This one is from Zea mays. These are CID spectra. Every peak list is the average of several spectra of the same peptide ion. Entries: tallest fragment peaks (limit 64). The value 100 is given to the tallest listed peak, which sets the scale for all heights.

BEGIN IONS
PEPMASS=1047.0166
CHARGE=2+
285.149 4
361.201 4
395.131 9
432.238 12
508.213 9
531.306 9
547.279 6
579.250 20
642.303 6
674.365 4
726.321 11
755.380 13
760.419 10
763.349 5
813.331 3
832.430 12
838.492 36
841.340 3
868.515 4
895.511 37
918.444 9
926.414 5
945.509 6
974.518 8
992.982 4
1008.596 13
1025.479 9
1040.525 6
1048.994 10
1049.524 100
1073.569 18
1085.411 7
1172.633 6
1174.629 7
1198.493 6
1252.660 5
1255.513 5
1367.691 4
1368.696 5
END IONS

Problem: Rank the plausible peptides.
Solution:
* AYC(cam)LAFDDELGPPLVADVK [0.99]

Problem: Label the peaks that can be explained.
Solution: y3 at 361.201, b3 at 395.131, y4 at 432.238, b4 at 508.213, y5 at 531.306, b5 at 579.250, b6 at 726.321, y8 at 838.492, b7 at 841.340, y9 at 895.511, y10 at 1008.596, b9 at 1085.411, b10 at 1198.493, y12 at 1252.660, b11 at 1255.513, y13 at 1367.691, y13 13C at 1368.696

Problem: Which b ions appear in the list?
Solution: b3, b4, b5, b6, b7, b9, b10 and b11.

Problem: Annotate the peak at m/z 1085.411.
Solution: What appears at m/z 1085.411 is b9, namely the first 9 residues (AYCLAFDDE), charge 1+.

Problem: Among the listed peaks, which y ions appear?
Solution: y3, y4, y5, y8, y9, y10, y12 and y13.